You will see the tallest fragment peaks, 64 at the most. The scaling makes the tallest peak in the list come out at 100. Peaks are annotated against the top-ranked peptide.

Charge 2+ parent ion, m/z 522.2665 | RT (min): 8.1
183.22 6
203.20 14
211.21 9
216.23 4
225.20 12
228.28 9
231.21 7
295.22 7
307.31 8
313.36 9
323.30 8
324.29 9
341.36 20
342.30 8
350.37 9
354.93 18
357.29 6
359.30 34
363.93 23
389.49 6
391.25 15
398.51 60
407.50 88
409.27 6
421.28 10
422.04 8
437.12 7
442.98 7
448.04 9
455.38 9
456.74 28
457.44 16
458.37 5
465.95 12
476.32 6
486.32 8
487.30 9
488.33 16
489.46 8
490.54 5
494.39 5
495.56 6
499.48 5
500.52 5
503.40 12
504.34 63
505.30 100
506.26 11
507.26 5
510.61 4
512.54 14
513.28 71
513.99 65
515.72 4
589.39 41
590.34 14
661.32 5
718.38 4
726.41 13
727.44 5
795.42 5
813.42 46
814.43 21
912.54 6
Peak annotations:
y3 +RAL 359.30
y4 +E 488.33
y5 +T 589.39
y5++ 295.22
y6 +H 726.41
y6++ 363.93
y7 +S 813.42
y7++ 407.50
b2 +MV 231.21
b4 +SH 455.38
b4++ 228.28
b7++ +TER 421.28
y3-H2O 341.36
y6-H2O++ 354.93
y7-H2O 795.42
y2 or a2 203.20
y8++ or b8++ 456.74
p-H2O++ 513.28
y5 isotope 590.34
y6 isotope 727.44
y7 isotope 814.43
Top candidate: MVSHTERAL
Conf.: very strong, 99%
Modified residues: none
Formula: C43H74N14O14S
Calculated mass: 1042.5230 Da
Bonds covered: 6 of 8
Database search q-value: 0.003
From protein: Interleukin enhancer-binding factor 3 (ILF3, Q12906)
Location: 34-42
Organism: Homo sapiens
Measured neutral mass: 1042.518 Da
Residues the ladder does not order: M1-V2, A8-L9

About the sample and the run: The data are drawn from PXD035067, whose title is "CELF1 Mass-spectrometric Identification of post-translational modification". Sample: Homo sapiens. Sample details: strain: MCF-10A; material: cells, GFP-CELF1 immunoprecipitate gel band; genotype: overexpression of GFP-tagged wild-type CELF1; extract: chymotrypsin digest. Proteins were cut into peptides with chymotrypsin. Acquisition: CID on Orbitrap Fusion Lumos. Low-resolution MS/MS; allow 0.5 m/z on fragment masses.